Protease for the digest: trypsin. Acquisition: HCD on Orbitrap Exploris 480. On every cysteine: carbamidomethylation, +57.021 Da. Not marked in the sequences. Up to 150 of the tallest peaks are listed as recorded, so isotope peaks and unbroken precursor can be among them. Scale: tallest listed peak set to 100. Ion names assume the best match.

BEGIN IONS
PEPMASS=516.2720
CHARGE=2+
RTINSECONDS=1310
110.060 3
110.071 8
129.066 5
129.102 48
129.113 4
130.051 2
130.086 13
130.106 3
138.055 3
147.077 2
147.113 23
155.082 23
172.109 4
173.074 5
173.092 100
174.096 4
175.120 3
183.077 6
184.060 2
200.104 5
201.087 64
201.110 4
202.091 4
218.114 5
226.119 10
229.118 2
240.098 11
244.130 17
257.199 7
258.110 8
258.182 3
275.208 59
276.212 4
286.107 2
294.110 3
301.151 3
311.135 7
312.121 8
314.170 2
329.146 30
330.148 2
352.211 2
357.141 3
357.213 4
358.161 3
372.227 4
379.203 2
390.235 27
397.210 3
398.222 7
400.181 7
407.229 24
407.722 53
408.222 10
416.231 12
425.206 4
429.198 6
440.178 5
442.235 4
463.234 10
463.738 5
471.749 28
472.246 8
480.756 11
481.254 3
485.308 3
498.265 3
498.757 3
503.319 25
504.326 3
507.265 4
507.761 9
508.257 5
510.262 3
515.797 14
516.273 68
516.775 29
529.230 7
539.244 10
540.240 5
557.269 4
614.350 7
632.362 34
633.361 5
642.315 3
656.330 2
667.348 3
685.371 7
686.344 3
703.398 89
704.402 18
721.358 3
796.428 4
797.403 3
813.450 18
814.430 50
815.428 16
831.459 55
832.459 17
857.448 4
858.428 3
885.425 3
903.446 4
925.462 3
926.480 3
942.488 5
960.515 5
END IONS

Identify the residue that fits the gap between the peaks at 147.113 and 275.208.
A gap of 128.095 fits lysine (K), residue mass 128.095.

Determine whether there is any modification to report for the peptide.
None to report.

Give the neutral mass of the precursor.
M = (m/z − 1.00728) × 2 = 1030.529 Da.

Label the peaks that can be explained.
147.113 [y1 +K]; 275.208 [y2 +K]; 390.235 [y3 +D]; 503.319 [y4 +I]; 632.362 [y5 +E]; 703.398 [y6 +A]; 831.459 [y7 +Q]; 416.231 [y7++]; 960.515 [y8 +E]; 480.756 [y8++]; 201.087 [b2 +AE]; 329.146 [b3 +Q]; 400.181 [b4 +A]; 529.230 [b5 +E]; 642.315 [b6 +I]; 885.425 [b8 +DK]; 129.102 [y1-H2O]; 130.086 [y1-NH3]; 257.199 [y2-H2O]; 258.182 [y2-NH3]; 372.227 [y3-H2O]; 485.308 [y4-H2O]; 614.350 [y5-H2O]; 813.450 [y7-H2O]; 814.430 [y7-NH3]; 407.229 [y7-H2O++]; 407.722 [y7-NH3++]; 942.488 [y8-H2O]; 471.749 [y8-H2O++]; 183.077 [b2-H2O]; 311.135 [b3-H2O]; 312.121 [b3-NH3]; 173.092 [a2]; 301.151 [a3]; 507.265 [precursor-H2O++]; 507.761 [precursor-NH3++]; 516.273 [precursor++]; 172.109 [int(QA-CO)]; 200.104 [int(QA)]; 229.118 [int(ID)]; 240.098 [int(EQ-H2O)]; 244.130 [int(DK)]; 258.110 [int(EQ)]; 314.170 [int(AEI)]; 357.213 [int(IDK)]; 358.161 [int(EID)]; 429.198 [int(AEID)]; 174.096 [a2 iso1]; 202.091 [b2 iso1]; 276.212 [y2 iso1]; 330.148 [b3 iso1]; 408.222 [y7-NH3++ iso1]; 481.254 [y8++ iso1]; 504.326 [y4 iso1]; 516.775 [precursor++ iso1]; 633.361 [y5 iso1]; 704.402 [y6 iso1]; 815.428 [y7-NH3 iso1]; 832.459 [y7 iso1]

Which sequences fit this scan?
AEQAEIDKK, probability 99%

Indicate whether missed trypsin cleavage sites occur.
1; cleavage was missed after K8.

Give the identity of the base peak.
The ion a2 gives the peak at m/z 173.092; it corresponds to the first 2 residues (AE), charge 1+, minus CO.

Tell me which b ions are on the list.
b2, b3, b4, b5, b6 and b8.